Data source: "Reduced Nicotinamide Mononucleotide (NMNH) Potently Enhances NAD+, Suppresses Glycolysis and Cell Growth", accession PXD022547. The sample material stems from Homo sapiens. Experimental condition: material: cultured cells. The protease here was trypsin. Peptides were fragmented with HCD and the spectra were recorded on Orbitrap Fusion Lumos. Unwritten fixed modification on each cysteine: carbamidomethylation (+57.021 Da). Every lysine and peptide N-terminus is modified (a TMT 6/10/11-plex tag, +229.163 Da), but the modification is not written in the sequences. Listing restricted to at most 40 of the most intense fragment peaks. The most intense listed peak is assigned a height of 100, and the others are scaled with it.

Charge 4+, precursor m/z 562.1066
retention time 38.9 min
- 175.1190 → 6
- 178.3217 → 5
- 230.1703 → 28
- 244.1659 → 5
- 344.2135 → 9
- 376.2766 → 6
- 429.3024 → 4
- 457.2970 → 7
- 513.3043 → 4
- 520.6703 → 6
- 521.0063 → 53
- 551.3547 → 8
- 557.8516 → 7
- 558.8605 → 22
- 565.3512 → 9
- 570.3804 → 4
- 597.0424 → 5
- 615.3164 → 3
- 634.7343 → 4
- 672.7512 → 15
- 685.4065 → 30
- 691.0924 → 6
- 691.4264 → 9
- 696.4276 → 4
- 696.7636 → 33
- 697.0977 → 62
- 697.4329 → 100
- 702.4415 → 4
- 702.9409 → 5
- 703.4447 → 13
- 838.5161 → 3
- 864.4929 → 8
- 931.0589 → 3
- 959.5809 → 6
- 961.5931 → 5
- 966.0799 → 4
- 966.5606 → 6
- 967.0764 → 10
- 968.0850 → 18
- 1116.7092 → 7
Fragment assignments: 376.2766 is y1 +K, 1116.7092 is y6, 558.8605 is y6++, 521.0063 is y8+++ +SK, 838.5161 is y9++ +D, 597.0424 is y10+++ +L, 634.7343 is y11+++ +I, 344.2135 is b1 +N, 457.2970 is b2 +I, 570.3804 is b3 +L, 685.4065 is b4 +D, 565.3512 is b6++ +SK, 429.3024 is a2, 557.8516 is prec-NH3++++, 230.1703 is whole tag
Candidate: NILDSKPTANKK
Confidence: 0.99
Alternatives: none
PTMs: only the fixed ones; Chemical formula: C89[13C]16H181N21[15N]4O27; Theoretical neutral mass: 2244.3977 Da; Mass error: -0.2 ppm; Bonds covered: 6 of 11; Organism: Homo sapiens; Observed mass: 2244.397 Da